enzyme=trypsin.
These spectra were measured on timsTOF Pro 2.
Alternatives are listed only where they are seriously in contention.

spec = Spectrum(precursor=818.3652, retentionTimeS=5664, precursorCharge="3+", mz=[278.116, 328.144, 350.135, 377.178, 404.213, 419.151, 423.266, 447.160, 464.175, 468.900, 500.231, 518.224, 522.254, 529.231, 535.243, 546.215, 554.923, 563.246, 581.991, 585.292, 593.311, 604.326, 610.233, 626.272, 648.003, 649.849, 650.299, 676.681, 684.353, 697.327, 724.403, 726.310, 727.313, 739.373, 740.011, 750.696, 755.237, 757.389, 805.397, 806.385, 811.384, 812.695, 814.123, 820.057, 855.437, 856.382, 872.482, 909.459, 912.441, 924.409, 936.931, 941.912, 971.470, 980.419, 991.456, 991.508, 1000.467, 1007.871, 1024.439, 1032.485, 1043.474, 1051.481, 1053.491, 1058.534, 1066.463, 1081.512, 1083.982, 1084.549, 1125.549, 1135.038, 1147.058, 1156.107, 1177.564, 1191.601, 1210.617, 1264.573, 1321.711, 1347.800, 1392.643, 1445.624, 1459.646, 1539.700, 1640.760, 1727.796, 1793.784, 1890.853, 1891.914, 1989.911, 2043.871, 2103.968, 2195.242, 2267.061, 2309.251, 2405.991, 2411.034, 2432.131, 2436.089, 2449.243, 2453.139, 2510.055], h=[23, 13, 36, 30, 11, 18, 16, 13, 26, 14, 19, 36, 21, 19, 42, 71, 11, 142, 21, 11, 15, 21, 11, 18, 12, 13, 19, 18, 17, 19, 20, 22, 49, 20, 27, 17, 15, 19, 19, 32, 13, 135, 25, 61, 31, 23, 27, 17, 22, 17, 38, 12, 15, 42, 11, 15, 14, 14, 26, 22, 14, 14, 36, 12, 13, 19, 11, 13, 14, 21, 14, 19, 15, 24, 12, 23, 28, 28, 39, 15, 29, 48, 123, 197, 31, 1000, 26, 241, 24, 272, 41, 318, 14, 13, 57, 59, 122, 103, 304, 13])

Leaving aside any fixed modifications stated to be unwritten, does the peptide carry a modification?
Modifications to report: none.

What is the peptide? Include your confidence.
#1 GEYNVYSTFQSHEPEFDYLK | 99%

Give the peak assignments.
423.266 [y3] | 1177.564 [y9] | 1264.573 [y10] | 1392.643 [y11] | 1539.700 [y12] | 1640.760 [y13] | 1727.796 [y14] | 1890.853 [y15] | 1989.911 [y16] | 2103.968 [y17] | 2267.061 [y18] | 350.135 [b3] | 464.175 [b4] | 563.246 [b5] | 726.310 [b6] | 936.931 [y15-18^2+] | 1043.474 [y17-18^2+] | 546.215 [b5-17] | 812.695 [precursor-17^3+] | 278.116 [int(YN)]

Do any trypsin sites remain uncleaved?
Missed cleavages: none.

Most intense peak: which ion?
The annotation at m/z 1890.853 is y15, which stands for the last 15 residues (YSTFQSHEPEFDYLK), charge 1+.